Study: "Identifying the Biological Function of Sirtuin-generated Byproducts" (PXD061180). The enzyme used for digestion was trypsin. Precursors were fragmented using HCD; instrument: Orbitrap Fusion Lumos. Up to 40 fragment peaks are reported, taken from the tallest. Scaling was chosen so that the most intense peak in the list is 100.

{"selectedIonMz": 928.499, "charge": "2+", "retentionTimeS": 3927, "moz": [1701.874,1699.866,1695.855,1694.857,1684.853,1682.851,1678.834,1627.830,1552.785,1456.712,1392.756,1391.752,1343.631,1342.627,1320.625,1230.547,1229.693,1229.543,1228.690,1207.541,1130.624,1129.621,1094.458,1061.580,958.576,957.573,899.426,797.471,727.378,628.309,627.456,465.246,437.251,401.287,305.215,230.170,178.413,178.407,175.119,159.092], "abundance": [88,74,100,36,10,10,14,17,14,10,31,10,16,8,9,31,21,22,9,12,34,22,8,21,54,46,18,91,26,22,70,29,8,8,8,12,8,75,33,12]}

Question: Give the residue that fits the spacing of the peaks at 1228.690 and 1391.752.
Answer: A gap of 163.062 fits tyrosine (Y), residue mass 163.063.

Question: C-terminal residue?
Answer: It is arginine (R).

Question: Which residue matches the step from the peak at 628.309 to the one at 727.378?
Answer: That is a gap of 99.069, so it matches valine (V) (residue mass 99.068).

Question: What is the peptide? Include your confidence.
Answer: (tmtpro)-C(cam)YVGDNTDLIILR
Match probability: 99%

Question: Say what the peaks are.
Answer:
| m/z | ion |
|---|---|
| 175.119 | y1 |
| 401.287 | y3 |
| 627.456 | y5 |
| 957.573 | y8 |
| 1129.621 | y10 |
| 1228.690 | y11 |
| 1391.752 | y12 |
| 465.246 | b1 |
| 628.309 | b2 |
| 727.378 | b3 |
| 899.426 | b5 |
| 1229.543 | b8 |
| 1342.627 | b9 |
| 437.251 | a1 |
| 305.215 | intact tag |
| 958.576 | y8 13C |
| 1230.547 | b8 13C |

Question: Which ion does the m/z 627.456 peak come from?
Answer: m/z: 627.456 | Ion: y5 | Description: the last 5 residues (LIILR), charge 1+

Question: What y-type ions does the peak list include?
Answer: y1, y3, y5, y8, y10, y11 and y12.